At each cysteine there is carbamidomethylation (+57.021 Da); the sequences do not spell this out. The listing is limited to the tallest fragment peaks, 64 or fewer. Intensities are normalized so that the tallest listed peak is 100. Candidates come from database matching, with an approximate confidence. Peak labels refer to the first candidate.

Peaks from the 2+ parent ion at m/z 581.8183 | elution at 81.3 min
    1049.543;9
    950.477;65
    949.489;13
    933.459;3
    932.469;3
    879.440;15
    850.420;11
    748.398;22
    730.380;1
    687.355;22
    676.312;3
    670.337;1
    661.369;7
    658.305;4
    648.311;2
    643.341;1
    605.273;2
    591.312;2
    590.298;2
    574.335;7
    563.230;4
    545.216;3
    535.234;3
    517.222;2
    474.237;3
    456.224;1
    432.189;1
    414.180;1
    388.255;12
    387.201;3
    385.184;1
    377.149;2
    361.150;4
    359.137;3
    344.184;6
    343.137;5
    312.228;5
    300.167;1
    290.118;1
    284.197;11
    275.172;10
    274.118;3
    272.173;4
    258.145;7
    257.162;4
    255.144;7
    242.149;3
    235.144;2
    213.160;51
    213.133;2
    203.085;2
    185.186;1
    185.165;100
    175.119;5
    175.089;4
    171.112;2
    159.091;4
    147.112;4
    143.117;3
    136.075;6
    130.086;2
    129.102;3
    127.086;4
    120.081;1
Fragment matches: y1 +K 147.11, y2 +Q 275.17, y3 +L 388.26, y4 +W 574.34, y5 +S 661.37, y6 +S 748.40, y7 +M 879.44, y8 +A 950.48, y9 +V 1049.54, b2 +IV 213.16, b3 +A 284.20, y1-H2O 129.10, y1-NH3 130.09, y2-H2O 257.16, y2-NH3 258.15, y6-H2O 730.38, y8-H2O 932.47, y8-NH3 933.46, a2 185.17, internal VA-CO 143.12, internal VA 171.11, internal AM-CO 175.09, internal AM 203.09, internal LQ 242.15, internal SW 274.12, internal AMS 290.12, internal SSW-H2O 343.14, internal SSW 361.15, internal AMSS 377.15, internal SWL 387.20, internal SSWL 474.24, imm W 159.09
Putative IDs: {"IVAMSSWLQK": "99%"}
Modifications: none
Formula: C53H87N13O14S
Neutral mass: 1161.622 Da
Specificity: one end was not made by the enzyme
Residues the ladder does not order: none

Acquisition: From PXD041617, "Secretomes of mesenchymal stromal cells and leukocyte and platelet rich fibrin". The sample analysed here came from Homo sapiens. Conditions of this sample: material: L-PRF conditioned medium; extract: conditioned medium, 3 kDa ultrafiltration. Proteins were digested with trypsin. The peptide ions were fragmented by HCD; the mass spectrometer was LTQ Orbitrap Elite.